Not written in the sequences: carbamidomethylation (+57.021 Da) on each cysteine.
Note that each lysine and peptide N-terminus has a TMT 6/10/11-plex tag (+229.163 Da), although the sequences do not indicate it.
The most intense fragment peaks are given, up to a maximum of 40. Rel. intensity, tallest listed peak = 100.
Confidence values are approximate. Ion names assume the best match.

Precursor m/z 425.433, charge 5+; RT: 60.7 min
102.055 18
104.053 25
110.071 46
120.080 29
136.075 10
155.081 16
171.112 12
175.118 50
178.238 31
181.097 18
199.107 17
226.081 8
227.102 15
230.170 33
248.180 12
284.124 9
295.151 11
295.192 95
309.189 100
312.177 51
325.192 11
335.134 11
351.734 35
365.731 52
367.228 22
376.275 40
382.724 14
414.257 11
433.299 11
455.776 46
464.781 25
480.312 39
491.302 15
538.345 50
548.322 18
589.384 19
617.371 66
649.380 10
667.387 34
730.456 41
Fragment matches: y1 +R at 175.118, y2 +H at 312.177, y4 +LI at 538.345, y5 +E at 667.387, y6 2+ +P at 382.724, b1 +H at 367.228, b2 +L at 480.312, b3 +H at 617.371, b3 2+ at 309.189, b4 +I at 730.456, b4 2+ at 365.731, b5 2+ +P at 414.257, b6 2+ +T at 464.781, y2-NH3 at 295.151, y5-H2O at 649.380, y5-H2O 2+ at 325.192, b6-H2O 2+ at 455.776, internal GP at 155.081, internal PT-CO at 171.112, internal PT-H2O at 181.097, internal PT at 199.107, internal PE at 227.102, internal GPE at 284.124, E immonium at 102.055, M immonium at 104.053, H immonium at 110.071, tag ion at 230.170
Match: HLHIPTMENGPELIHR
Posterior probability: 0.99
Other possibilities: none
Bond coverage: 11 of 15
Precursor neutral mass: 2122.129 Da
Order not fixed by the main ion series: M7-G10

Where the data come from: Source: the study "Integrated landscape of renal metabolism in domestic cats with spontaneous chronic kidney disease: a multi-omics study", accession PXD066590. The sample analysed here came from Felis catus. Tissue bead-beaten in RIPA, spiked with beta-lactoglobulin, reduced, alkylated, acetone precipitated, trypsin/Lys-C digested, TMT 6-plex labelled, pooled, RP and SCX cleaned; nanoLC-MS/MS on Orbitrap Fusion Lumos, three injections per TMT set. Sample conditions: material: kidney cortex. The proteins had been digested by trypsin. Instrument for these spectra: Orbitrap Fusion Lumos.